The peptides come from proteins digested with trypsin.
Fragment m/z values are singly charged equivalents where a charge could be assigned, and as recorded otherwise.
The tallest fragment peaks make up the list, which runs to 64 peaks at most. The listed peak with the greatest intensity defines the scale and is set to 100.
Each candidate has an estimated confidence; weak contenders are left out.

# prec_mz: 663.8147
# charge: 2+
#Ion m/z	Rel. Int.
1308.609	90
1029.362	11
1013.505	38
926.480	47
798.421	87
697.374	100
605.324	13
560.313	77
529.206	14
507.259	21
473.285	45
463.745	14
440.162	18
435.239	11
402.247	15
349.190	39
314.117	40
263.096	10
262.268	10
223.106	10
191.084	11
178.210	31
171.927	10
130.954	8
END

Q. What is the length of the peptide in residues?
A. 14 residues in total.

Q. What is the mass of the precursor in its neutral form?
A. Subtract 1.00728 from the m/z and multiply the result by 2: 1325.615 Da.

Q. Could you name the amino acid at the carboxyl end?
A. Residue: arginine (R).

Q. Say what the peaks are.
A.
| m/z | ion |
|---|---|
| 314.117 | b3 |
| 349.190 | y7²⁺ |
| 402.247 | y4 |
| 435.239 | y9²⁺ |
| 440.162 | b5-H2O |
| 463.745 | y10²⁺ |
| 473.285 | y5 |
| 507.259 | y11²⁺ |
| 529.206 | b6 |
| 560.313 | y6 |
| 697.374 | y7 |
| 798.421 | y8 |
| 926.480 | y10 |
| 1013.505 | y11 |

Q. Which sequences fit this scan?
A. [Gln->pyro-Glu]-QAMSGATHSAGGLR, 0.99